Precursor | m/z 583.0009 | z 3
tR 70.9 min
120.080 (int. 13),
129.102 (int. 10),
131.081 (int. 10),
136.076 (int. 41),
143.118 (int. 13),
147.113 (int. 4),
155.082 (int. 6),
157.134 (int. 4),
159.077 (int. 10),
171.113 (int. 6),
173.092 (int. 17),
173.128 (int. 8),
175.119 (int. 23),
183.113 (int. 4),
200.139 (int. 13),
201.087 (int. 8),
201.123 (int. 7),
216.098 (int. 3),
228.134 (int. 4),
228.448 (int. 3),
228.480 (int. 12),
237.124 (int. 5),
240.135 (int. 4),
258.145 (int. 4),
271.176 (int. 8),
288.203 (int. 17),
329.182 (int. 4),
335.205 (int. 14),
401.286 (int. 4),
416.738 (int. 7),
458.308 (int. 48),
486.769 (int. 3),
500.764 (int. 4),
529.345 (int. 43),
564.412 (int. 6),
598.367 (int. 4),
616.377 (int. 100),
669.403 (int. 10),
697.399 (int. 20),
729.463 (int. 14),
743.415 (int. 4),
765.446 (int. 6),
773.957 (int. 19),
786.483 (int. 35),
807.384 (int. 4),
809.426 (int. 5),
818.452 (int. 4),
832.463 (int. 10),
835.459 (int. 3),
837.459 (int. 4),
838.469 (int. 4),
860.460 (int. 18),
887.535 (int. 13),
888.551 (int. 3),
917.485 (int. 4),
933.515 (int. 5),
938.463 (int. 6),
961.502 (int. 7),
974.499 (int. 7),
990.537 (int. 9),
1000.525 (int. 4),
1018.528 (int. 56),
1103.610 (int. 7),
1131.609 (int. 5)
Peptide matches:
1. AEGLRGIYTGLSAGLLR [99%]
Formula: C77H131N23O23
Calculated mass: 1745.9788 Da
Error: +1.2 ppm
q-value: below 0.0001
Organism: Homo sapiens
Precursor neutral mass: 1745.981 Da
Identified fragments: 175.119 -> y(1), 288.203 -> y(2), 401.286 -> y(3), 458.308 -> y(4), 529.345 -> y(5), 616.377 -> y(6), 729.463 -> y(7), 786.483 -> y(8), 887.535 -> y(9), 773.957 -> y(15)(2+), 838.469 -> y(16)(2+), 201.087 -> b(2), 697.399 -> b(7), 860.460 -> b(8), 961.502 -> b(9), 1018.528 -> b(10), 1131.609 -> b(11), 271.176 -> y(2)-NH3, 598.367 -> y(6)-H2O, 765.446 -> y(15)-NH3(2+), 1000.525 -> b(10)-H2O, 500.764 -> b(10)-H2O(2+), 173.092 -> a(2), 669.403 -> a(7), 832.463 -> a(8), 933.515 -> a(9), 990.537 -> a(10), 131.081 -> int(TG-CO), 143.118 -> int(GL-CO), 159.077 -> int(TG), 171.113 -> int(GL), 173.128 -> int(LS-CO), 183.113 -> int(LS-H2O), 201.123 -> int(LS), 216.098 -> int(SAG), 240.135 -> int(GLS-H2O), 258.145 -> int(GLS), 329.182 -> int(GLSA), 136.076 -> imm. Y

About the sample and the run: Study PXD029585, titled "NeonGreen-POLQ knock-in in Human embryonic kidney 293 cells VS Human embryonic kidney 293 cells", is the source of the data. The sample material stems from Homo sapiens. Experimental condition: strain: HEK-293T; material: nuclear extract; extract: mNeonGreen-Trap immunoprecipitation. The digesting enzyme was trypsin. How were the spectra acquired? On Orbitrap Exploris 480, using HCD.